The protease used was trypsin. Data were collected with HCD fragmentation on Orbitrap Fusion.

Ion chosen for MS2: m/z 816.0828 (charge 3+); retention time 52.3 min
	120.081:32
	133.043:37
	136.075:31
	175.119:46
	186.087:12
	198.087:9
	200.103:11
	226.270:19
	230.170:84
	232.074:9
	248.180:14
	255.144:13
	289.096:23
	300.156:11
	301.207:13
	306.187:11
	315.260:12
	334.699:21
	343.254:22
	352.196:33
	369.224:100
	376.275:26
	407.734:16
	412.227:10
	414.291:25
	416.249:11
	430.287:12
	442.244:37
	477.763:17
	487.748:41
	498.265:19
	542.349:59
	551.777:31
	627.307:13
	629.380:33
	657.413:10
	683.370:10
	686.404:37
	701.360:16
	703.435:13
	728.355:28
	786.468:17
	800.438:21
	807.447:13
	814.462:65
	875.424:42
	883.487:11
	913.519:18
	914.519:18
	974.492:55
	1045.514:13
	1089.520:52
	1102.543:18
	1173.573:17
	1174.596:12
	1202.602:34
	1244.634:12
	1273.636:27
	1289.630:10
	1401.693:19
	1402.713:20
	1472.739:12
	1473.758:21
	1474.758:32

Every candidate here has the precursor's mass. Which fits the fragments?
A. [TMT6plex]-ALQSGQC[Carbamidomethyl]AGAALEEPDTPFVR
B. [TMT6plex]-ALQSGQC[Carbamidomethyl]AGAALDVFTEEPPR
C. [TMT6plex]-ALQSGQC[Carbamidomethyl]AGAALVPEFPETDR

B.

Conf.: good
What each peak is:
m/z 175.119: y1
m/z 369.224: y3
m/z 498.265: y4
m/z 627.307: y5
m/z 728.355: y6
m/z 875.424: y7
m/z 487.748: y8(2+)
m/z 1089.520: y9
m/z 1202.602: y10
m/z 1273.636: y11
m/z 1401.693: y13
m/z 701.360: y13(2+)
m/z 301.207: b1
m/z 414.291: b2
m/z 542.349: b3
m/z 629.380: b4
m/z 686.404: b5
m/z 814.462: b6
m/z 974.492: b7
m/z 1102.543: b9
m/z 1244.634: b11
m/z 1472.739: b13
m/z 255.144: y2-NH3
m/z 352.196: y3-NH3
m/z 786.468: a6
m/z 186.087: int(GQ)
m/z 200.103: int(AGA)
m/z 232.074: int(C[Carbamidomethyl]A)
m/z 289.096: int(QC[Carbamidomethyl])
m/z 300.156: int(ALD)
m/z 120.081: imm. F
m/z 133.043: imm. C(cam)
m/z 230.170: cleaved tag